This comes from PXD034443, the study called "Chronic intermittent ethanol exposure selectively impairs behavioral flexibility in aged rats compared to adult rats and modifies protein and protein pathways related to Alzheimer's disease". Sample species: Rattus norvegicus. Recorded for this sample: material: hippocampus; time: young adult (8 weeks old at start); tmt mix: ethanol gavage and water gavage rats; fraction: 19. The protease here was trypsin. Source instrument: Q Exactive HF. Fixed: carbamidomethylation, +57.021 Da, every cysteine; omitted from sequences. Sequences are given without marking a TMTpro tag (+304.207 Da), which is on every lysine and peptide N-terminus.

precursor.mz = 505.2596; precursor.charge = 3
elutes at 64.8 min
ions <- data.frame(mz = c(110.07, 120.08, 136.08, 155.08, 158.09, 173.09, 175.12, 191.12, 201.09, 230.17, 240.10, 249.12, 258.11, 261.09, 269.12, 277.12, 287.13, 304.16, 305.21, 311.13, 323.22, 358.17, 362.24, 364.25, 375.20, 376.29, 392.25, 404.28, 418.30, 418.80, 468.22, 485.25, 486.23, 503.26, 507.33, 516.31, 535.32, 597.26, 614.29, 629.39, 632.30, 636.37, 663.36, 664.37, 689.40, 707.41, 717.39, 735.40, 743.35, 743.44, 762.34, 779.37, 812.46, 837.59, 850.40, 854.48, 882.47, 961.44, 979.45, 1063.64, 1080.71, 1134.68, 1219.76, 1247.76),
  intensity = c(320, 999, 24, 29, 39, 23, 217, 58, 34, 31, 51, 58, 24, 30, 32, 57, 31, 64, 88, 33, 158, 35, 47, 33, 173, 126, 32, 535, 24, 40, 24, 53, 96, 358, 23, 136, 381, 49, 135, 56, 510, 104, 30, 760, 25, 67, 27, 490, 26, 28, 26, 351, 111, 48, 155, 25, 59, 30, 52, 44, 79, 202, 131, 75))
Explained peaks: 175.12 = y(1) +R, 304.16 = y(2) +E, 375.20 = y(3) +A, 503.26 = y(4) +Q, 632.30 = y(5) +E, 779.37 = y(6) +F, 850.40 = y(7) +A, 979.45 = y(8) +E, 404.28 = b(1) +V, 535.32 = b(2) +M, 664.37 = b(3) +E, 735.40 = b(4) +A, 882.47 = b(5) +F, 158.09 = y(1)-NH3, 287.13 = y(2)-NH3, 358.17 = y(3)-NH3, 485.25 = y(4)-H2O, 486.23 = y(4)-NH3, 614.29 = y(5)-H2O, 762.34 = y(6)-NH3, 961.44 = y(8)-H2O, 717.39 = b(4)-H2O, 376.29 = a(1), 507.33 = a(2), 636.37 = a(3), 707.41 = a(4), 854.48 = a(5), 173.09 = EA-CO internal, 201.09 = EA internal, 240.10 = EQ-H2O internal, 249.12 = FE-CO internal, 258.11 = EQ internal, 261.09 = ME internal, 277.12 = FE internal, 120.08 = F immonium, 305.21 = intact tag
Proposed peptide: VMEAFEQAER, confident, 99%
PTMs: only the fixed ones
Mass error: +0.2 ppm
Intensity explained: 77%
Residues the ladder does not order: none